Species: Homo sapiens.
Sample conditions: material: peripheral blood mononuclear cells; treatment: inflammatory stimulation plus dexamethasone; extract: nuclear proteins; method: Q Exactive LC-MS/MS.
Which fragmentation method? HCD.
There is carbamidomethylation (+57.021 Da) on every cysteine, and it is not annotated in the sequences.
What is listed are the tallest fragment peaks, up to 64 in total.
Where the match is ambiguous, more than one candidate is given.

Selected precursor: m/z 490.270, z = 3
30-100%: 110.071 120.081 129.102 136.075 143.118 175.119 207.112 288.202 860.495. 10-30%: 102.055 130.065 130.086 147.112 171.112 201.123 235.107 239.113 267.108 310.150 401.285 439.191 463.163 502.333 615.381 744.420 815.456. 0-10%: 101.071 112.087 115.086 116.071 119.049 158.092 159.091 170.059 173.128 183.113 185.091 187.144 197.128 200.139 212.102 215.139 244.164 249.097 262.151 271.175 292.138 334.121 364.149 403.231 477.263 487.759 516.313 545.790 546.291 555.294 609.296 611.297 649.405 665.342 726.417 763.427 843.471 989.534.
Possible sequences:
  GLATHEPNFTIIR (confident, 99%)
Modified residues: none; Chemical formula: C66H105N19O19; Monoisotopic mass: 1467.7834 Da; Cleavages seen: 8 of 12; Source protein: 5'-3' exoribonuclease 2 (XRN2, Q9H0D6); Location: 240-252; Protein's organism: Homo sapiens; Stretches of unproven order: G1-L2, A3-H5, P7-N8
Assignments: 102.055 is imm(E) | 110.071 is imm(H) | 112.087 is imm(R-NH3) | 120.081 is imm(F) | 143.118 is a2 | 158.092 is y1-NH3 | 171.112 is b2 | 175.119 is y1 | 187.144 is TI-CO internal | 197.128 is TI-H2O internal | 212.102 is PN internal | 215.139 is TI internal | 239.113 is TH internal | 249.097 is HE-H2O internal | 267.108 is HE internal | 271.175 is y2-NH3 | 288.202 is y2 | 292.138 is ATH-H2O internal | 310.150 is ATH internal | 401.285 is y3 | 439.191 is ATHE internal | 502.333 is y4 | 555.294 is y9-NH3 2+ | 609.296 is b6 | 649.405 is y5 | 843.471 is y7-NH3 | 860.495 is y7 | 989.534 is y8